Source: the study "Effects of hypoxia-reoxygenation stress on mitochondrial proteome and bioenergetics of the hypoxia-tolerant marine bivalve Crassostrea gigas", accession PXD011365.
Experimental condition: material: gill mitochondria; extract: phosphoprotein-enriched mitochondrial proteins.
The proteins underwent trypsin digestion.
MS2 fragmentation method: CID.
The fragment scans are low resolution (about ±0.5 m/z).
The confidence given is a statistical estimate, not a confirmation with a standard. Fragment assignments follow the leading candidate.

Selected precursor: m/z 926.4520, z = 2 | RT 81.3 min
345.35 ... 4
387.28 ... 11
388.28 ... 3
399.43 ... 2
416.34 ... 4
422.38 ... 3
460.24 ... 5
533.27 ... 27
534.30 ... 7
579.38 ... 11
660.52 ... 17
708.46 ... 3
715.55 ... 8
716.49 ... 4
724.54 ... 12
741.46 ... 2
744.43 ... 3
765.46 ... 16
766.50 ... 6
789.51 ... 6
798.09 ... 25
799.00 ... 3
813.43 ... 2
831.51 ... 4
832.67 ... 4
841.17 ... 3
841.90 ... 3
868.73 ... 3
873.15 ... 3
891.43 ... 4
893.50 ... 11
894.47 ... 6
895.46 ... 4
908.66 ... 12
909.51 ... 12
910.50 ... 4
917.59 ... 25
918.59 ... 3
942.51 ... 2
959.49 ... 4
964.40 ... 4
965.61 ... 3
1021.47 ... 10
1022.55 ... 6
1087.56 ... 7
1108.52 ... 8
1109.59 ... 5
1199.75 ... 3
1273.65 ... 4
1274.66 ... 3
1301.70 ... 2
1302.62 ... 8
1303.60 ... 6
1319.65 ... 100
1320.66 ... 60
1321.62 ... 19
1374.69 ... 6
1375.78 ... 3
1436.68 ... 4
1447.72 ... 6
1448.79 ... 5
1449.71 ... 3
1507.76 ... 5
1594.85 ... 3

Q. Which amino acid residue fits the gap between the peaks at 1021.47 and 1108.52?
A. Spacing 87.05 -> serine (S), residue mass 87.03.

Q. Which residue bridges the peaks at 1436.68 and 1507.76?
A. A residue mass of 71.04, that of alanine (A), matches the observed gap of 71.08.

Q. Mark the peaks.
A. y3 345.35 | y4 416.34 | y5 579.38 | y6 708.46 | y7 765.46 | y8 893.50 | y10 1021.47 | y11 1108.52 | y13 1319.65 | y13++ 660.52 | y14 1447.72 | y14++ 724.54 | y15 1594.85 | y15++ 798.09 | b4 533.27 | b6 744.43 | b7 831.51 | b9 959.49 | b10 1087.56 | b12 1273.65 | b13 1436.68 | b14 1507.76 | y13-H2O 1301.70 | y13-NH3 1302.62 | b3-H2O 387.28 | b7-H2O 813.43 | b9-NH3 942.51 | precursor-H2O++ 917.59 | b3-H2O isotope 388.28 | b4 isotope 534.30 | y7 isotope 766.50 | y8 isotope 894.47 | y10 isotope 1022.55 | y11 isotope 1109.59 | b12 isotope 1274.66 | y13-NH3 isotope 1303.60 | y13 isotope 1320.66 | y14 isotope 1448.79

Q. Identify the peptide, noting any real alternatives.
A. [Carbamidomethyl]-ISFQPNSGAQGEYAGLR
Estimated probability: 85%

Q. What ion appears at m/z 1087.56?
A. m/z 1087.56 is labelled b10, which refers to the first 10 residues (ISFQPNSGAQ), charge 1+.

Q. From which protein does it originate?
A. glycine dehydrogenase (aminomethyl-transferring) (CGI_10021361, K1RG52), residues 628 to 644 (not unique: other genes encoding it, 1).